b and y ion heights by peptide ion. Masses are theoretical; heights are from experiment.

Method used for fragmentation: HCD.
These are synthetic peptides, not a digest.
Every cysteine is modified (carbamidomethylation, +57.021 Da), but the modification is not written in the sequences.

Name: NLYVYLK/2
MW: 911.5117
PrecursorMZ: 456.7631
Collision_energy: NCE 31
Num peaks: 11
147.11 33 y1
228.13 20 b2
260.20 39 y2
261.67 1 y4++
343.20 3 y5++
391.20 8 b3
399.74 1 y6++
423.26 64 y3
522.33 54 y4
685.39 100 y5
798.48 10 y6

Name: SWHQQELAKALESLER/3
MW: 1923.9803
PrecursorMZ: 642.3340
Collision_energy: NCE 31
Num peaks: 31
175.12 18 y1
274.12 21 b2
304.16 4 y2
398.67 6 b6++
411.18 35 b3
417.25 4 y3
473.27 30 y8++
504.28 38 y4
508.79 10 y9++
539.24 12 b4
554.78 6 b9++
565.33 11 y10++
590.30 28 b10++
629.85 7 y11++
633.32 57 y5
646.84 9 b11++
667.29 8 b5
693.88 17 y12++
711.36 2 b12++
746.40 68 y6
754.88 2 b13++
757.91 49 y13++
796.34 24 b6
817.44 100 y7
826.44 100 y14++
909.42 21 b7
945.54 21 y8
980.46 36 b8
1016.57 16 y9
1129.66 2 y10
1258.70 2 y11

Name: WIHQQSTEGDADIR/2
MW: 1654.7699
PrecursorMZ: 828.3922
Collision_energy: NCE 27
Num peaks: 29
175.12 3 y1
288.20 50 y2
300.17 1 b2
403.23 1 y3
437.23 23 b3
474.27 8 y4
565.29 9 b4
589.29 1 y5
610.28 1 y11++
646.32 7 y6
678.81 100 y12++
684.79 1 b12++
693.35 7 b5
735.35 7 y13++
741.34 1 b13++
775.36 4 y7
780.38 2 b6
876.41 5 y8
881.43 1 b7
963.44 15 y9
1010.47 3 b8
1067.49 1 b9
1091.50 17 y10
1182.52 4 b10
1219.55 17 y11
1253.55 1 b11
1356.61 7 y12
1368.58 14 b12
1481.67 1 b13

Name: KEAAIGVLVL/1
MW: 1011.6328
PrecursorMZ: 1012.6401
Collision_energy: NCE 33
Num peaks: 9
231.17 4 y2
258.14 27 b2
329.18 24 b3
400.22 34 b4
513.30 72 b5
570.32 27 b6
669.39 100 b7
782.48 81 b8
881.55 45 b9

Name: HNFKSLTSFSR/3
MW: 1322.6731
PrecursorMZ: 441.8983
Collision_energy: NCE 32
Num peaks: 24
175.12 16 y1
248.63 1 y4++
252.11 48 b2
262.15 12 y2
264.14 2 b4++
299.15 8 y5++
307.66 13 b5++
355.70 1 y6++
364.20 6 b6++
399.18 23 b3
409.22 27 y3
414.72 1 b7++
463.26 3 y8++
496.25 82 y4
527.27 9 b4
536.79 1 y9++
575.29 1 b10++
593.81 3 y10++
597.30 100 y5
614.30 5 b5
710.38 18 y6
727.39 1 b6
797.42 27 y7
925.51 5 y8

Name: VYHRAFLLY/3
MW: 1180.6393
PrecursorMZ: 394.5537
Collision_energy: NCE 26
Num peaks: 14
182.08 94 y1
263.14 3 b2
278.65 1 b4++
295.17 4 y2
314.17 5 b5++
387.71 75 b6++
400.20 2 b3
444.25 100 b7++
500.79 18 b8++
556.30 2 b4
626.35 3 y5
627.34 4 b5
774.40 37 b6
887.49 75 b7

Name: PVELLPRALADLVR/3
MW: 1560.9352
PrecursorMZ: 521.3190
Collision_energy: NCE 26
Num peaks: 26
175.12 1 y1
197.13 15 b2
274.19 1 y2
326.17 6 b3
387.27 4 y3
403.25 1 b7++
438.77 1 b8++
439.26 3 b4
457.28 1 y8++
495.31 1 b9++
502.30 1 y4
505.81 10 y9++
530.83 1 b10++
552.34 2 b5
562.35 8 y10++
573.34 1 y5
588.34 2 b11++
618.89 19 y11++
644.88 1 b12++
683.41 100 y12++
686.42 1 y6
694.42 1 b13++
732.95 31 y13++
757.46 1 y7
876.53 1 b8
1288.76 1 b12